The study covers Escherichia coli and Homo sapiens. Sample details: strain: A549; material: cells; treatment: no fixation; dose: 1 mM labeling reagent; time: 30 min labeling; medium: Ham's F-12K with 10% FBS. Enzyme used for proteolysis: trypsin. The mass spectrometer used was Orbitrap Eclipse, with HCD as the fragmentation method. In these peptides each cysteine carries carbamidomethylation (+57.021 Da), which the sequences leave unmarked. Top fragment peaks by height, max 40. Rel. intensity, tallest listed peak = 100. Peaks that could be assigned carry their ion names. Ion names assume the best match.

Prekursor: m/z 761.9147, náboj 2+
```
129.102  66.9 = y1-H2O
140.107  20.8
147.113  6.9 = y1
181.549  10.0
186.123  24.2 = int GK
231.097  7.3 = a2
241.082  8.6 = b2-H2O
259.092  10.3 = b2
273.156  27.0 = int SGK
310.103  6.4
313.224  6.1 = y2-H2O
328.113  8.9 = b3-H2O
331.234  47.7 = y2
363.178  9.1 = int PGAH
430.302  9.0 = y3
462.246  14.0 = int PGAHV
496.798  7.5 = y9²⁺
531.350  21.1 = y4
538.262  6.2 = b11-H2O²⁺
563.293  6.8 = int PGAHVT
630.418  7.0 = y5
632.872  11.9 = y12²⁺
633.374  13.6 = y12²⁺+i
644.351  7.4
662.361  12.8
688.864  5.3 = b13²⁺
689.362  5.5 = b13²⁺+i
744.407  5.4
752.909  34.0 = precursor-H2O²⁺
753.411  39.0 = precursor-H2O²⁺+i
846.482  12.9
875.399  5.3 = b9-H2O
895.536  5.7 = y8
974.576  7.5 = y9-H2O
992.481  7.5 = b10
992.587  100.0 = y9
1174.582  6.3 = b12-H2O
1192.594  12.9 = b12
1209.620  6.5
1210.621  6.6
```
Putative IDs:
1. EESGKPGAHVTVK[Propionyl]K [0.90]
Mods: propionylation on K13
Formula: C66H111N19O22
Mass error: -0.2 ppm
Share of listed intensity explained: 86%
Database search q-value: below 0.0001
Organism: Homo sapiens
Measured neutral mass: 1521.815 Da
Residues whose order the peaks leave open: S3-K5, G7-H9